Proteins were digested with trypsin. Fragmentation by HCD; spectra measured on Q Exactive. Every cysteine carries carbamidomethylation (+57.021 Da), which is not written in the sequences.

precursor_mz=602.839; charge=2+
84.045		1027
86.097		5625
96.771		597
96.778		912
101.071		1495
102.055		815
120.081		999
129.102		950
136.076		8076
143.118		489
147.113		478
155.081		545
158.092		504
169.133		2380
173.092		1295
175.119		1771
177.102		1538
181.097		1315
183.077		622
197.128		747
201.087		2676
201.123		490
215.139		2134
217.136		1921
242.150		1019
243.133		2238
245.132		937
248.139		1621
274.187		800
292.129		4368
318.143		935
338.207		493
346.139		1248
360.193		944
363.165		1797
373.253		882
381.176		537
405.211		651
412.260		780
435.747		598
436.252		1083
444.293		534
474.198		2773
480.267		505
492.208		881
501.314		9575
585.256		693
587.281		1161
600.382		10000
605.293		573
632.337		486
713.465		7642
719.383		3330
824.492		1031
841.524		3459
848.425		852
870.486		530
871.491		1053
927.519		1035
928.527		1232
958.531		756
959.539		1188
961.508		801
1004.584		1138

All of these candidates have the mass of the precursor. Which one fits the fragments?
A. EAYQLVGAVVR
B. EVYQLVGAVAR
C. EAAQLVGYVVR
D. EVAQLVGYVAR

Result: A, EAYQLVGAVVR. The b and y ions that match come to 12 for A, 1 for B, 5 for C and 1 for D.

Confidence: 0.99
Peak annotations: 175.119 y1, 274.187 y2, 373.253 y3, 444.293 y4, 501.314 y5, 600.382 y6, 713.465 y7, 841.524 y8, 1004.584 y9, 201.087 b2, 492.208 b4, 605.293 b5, 158.092 y1-17, 824.492 y8-17, 183.077 b2-18, 346.139 b3-18, 474.198 b4-18, 587.281 b5-18, 102.055 a1, 173.092 a2, 242.150 internal QL, 292.129 internal YQ, 363.165 internal AYQ, 405.211 internal YQL, 84.045 Imm-E-18, 86.097 Imm-L/I, 101.071 Imm-Q, 136.076 Imm-Y